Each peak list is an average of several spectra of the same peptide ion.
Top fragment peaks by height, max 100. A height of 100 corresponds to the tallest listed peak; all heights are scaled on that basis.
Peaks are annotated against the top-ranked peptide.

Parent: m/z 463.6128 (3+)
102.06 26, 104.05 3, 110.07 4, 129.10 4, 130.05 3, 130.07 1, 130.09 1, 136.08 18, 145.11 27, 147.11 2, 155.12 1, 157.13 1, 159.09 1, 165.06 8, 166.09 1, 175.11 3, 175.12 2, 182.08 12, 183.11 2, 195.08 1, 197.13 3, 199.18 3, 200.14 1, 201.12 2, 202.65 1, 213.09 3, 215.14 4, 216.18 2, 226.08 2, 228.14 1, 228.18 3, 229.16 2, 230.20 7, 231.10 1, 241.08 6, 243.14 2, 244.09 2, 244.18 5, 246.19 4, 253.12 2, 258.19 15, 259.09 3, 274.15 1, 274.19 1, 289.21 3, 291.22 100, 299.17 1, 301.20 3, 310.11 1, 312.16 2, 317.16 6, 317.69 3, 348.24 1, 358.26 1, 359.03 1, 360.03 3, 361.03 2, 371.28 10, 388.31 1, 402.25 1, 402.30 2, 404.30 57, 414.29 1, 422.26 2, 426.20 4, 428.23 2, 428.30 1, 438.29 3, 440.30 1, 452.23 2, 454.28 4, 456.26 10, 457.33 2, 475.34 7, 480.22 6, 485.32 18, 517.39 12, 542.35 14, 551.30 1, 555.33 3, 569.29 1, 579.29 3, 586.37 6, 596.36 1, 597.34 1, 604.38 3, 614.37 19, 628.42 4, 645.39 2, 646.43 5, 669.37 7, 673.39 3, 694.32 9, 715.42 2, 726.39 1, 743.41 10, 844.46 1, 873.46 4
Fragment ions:
| m/z | ion |
|---|---|
| 291.22 | y1 |
| 404.30 | y2 |
| 145.11 | cleaved tag |
| 102.06 | immonium E |
| 614.37 | b4 |
| 485.32 | b3 |
| 258.19 | b1 |
| 517.39 | y3 |
| 743.41 | b5 |
| 371.28 | b2 |
| 230.20 | a1 |
| 586.37 | a4 |
| 241.08 | int(EE-H2O) |
| 646.43 | y4 |
| 215.14 | int(EL-CO) |
| 628.42 | y4-H2O |
| 259.09 | int(EE) |
| 457.33 | a3 |
| 243.14 | int(EL) |
| 226.08 | int(NE-H2O) |
| 244.09 | int(NE) |
| 715.42 | a5 |
| 274.19 | y1-NH3 |
| 228.14 | int(LN) |
| 202.65 | y2(2+) |
| 597.34 | b4-NH3 |
| 231.10 | int(EE-CO) |
| 596.36 | b4-H2O |
| 200.14 | int(LN-CO) |
| 726.39 | b5-NH3 |
Ranked matches:
* (itraq4)-ILNEEELLK(itraq4): firm, 99%
Modified residues: an iTRAQ 4-plex tag on the N-terminus and an iTRAQ 4-plex tag on K9; Theoretical neutral mass: 1387.8166 Da

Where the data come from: organism=Plasmodium falciparum. The experiment used HCD for fragmentation.